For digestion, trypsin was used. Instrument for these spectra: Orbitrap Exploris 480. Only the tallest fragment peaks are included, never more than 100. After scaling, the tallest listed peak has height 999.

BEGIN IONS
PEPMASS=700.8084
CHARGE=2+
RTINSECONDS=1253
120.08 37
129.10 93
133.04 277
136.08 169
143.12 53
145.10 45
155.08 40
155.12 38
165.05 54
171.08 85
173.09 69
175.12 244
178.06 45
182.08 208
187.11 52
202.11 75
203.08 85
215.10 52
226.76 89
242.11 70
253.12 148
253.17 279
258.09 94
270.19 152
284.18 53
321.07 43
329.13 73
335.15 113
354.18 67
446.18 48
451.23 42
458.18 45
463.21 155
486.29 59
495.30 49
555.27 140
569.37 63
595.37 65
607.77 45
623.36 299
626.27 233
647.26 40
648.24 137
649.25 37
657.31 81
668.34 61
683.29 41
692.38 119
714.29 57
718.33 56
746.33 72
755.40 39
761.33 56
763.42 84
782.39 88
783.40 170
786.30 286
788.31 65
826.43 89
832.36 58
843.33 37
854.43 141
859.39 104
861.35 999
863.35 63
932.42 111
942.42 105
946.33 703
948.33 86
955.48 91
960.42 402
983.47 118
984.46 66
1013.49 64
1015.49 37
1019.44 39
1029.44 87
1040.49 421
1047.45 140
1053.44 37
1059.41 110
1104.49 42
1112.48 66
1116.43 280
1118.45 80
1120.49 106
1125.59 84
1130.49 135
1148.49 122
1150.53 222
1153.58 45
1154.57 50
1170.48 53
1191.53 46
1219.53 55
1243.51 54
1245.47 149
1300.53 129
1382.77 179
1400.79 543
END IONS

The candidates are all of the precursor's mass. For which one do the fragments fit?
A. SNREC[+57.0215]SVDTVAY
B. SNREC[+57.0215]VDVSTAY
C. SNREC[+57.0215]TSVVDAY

Option: B; peptide: SNREC[+57.0215]VDVSTAY.

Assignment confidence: almost certain
Peak annotations: 182.08 = y1 | 253.12 = y2 | 647.26 = b5 | 746.33 = b6 | 861.35 = b7 | 960.42 = b8 | 1047.45 = b9 | 1148.49 = b10 | 1219.53 = b11 | 843.33 = b7-18 | 942.42 = b8-18 | 1029.44 = b9-18 | 1130.49 = b10-18 | 718.33 = a6 | 932.42 = a8 | 446.18 = internal REC[+57.0215] | 133.04 = imm C(cam) | 136.08 = imm Y